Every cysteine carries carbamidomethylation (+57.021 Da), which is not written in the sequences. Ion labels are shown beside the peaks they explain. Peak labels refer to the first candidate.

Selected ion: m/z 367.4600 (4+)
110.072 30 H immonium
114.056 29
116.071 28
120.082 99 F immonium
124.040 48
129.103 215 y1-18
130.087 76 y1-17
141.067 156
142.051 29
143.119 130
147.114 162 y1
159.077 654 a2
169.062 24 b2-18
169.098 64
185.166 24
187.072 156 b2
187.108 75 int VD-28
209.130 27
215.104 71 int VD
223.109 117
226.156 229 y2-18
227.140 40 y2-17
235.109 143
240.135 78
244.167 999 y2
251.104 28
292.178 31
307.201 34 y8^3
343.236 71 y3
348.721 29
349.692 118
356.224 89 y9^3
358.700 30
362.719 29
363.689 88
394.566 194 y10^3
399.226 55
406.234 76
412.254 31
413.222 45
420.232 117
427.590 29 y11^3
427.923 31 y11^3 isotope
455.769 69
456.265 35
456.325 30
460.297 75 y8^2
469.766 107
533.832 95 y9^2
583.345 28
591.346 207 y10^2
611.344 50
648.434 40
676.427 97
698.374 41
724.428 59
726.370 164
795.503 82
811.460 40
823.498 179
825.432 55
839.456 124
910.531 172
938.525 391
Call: DAVDFLRGHLVPK, probability 99%
Chemical formula: C67H107N19O18
Error: +4.6 ppm
Source protein: Epidermal growth factor receptor kinase substrate 8-like protein 2 (EPS8L2, Q9H6S3)
Residues: 375-387
Species: Homo sapiens
Observed mass: 1465.811 Da
Residues whose order the peaks leave open: D1-A2, L6-L10

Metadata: Origin (species): Homo sapiens. The protease here was trypsin. Dissociation method: HCD.